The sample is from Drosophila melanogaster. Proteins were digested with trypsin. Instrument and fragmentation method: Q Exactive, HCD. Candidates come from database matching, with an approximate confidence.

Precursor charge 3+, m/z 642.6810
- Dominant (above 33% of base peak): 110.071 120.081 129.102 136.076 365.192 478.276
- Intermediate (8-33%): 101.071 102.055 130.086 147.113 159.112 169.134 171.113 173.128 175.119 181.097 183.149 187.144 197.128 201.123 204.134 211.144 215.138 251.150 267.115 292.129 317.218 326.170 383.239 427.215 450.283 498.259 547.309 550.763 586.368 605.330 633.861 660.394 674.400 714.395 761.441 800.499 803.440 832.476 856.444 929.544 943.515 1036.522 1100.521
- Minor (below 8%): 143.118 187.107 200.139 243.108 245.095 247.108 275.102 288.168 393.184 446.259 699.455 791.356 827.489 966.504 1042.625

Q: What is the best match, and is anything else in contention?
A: LHNIPVEYQATLTELGK
Posterior probability: 99%

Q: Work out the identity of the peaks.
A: y1 +K at 147.113; y2 +G at 204.134; y3 +L at 317.218; y3^2 at 159.112; y4 +E at 446.259; y5 +T at 547.309; y6 +L at 660.394; y7 +T at 761.441; y8 +A at 832.476; b2 +LH at 251.150; b3 +N at 365.192; b4 +I at 478.276; b5^2 +P at 288.168; b6 +V at 674.400; b7 +E at 803.440; b8 +Y at 966.504; y1-18 at 129.102; y1-17 at 130.086; y2-17 at 187.107; y9-17 at 943.515; a4 at 450.283; LG-28 internal at 143.118; PV-28 internal at 169.134; LG internal at 171.113; IP-28 internal at 183.149; TL-28 internal at 187.144; PV internal at 197.128; IP internal at 211.144; TL internal at 215.138; YQ internal at 292.129; PVE internal at 326.170; imm(Q) at 101.071; imm(E) at 102.055; imm(H) at 110.071; imm(Y) at 136.076

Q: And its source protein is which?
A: GH07821p (mRpS22, Q9VAY9), residues 281 to 297.